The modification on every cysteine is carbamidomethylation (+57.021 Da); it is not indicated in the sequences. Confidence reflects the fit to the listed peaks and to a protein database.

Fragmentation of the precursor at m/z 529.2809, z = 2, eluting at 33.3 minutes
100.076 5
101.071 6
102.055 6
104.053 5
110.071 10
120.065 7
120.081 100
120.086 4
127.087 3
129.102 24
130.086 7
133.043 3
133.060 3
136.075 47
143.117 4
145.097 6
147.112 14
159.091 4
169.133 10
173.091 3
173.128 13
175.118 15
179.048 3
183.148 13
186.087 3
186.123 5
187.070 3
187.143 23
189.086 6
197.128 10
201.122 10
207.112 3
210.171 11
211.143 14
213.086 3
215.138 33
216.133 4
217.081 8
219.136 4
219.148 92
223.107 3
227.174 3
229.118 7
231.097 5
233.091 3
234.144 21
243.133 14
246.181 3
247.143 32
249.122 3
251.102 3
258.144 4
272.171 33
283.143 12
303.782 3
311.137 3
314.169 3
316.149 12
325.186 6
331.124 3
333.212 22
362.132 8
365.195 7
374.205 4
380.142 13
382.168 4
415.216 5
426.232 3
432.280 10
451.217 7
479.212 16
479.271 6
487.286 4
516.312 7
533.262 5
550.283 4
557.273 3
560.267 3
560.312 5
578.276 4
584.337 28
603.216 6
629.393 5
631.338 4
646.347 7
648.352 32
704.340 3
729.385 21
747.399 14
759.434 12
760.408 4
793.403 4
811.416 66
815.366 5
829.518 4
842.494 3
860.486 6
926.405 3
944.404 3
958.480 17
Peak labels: 147.112 y1; 234.144 y2; 333.212 y3; 432.280 y4; 648.352 y6; 811.416 y7; 958.480 y8; 247.143 b2; 129.102 y1-H2O; 130.086 y1-NH3; 216.133 y2-H2O; 793.403 y7-H2O; 219.148 a2; 189.086 internal SE-CO; 201.122 internal EV-CO; 217.081 internal SE; 223.107 internal YS-CO; 229.118 internal EV; 233.091 internal YS-H2O; 251.102 internal YS; 283.143 internal FY-CO; 311.137 internal FY; 316.149 internal SEV; 362.132 internal YSE-H2O; 380.142 internal YSE; 415.216 internal SEVV; 479.212 internal YSEV; 102.055 immonium E; 120.081 immonium F; 136.075 immonium Y
Matches:
  VFYSEVVSK (confidence 0.99)
Formula: C50H76N10O15; Calculated monoisotopic mass: 1056.5492 Da; Error: -1.8 ppm; Bond coverage: 7 of 8; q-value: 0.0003; Residues whose order the peaks leave open: S4-E5

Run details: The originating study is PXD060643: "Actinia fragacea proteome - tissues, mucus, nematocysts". Sample source (organism): Actinia fragacea. Digestion enzyme: trypsin. Acquired on Q Exactive HF with HCD.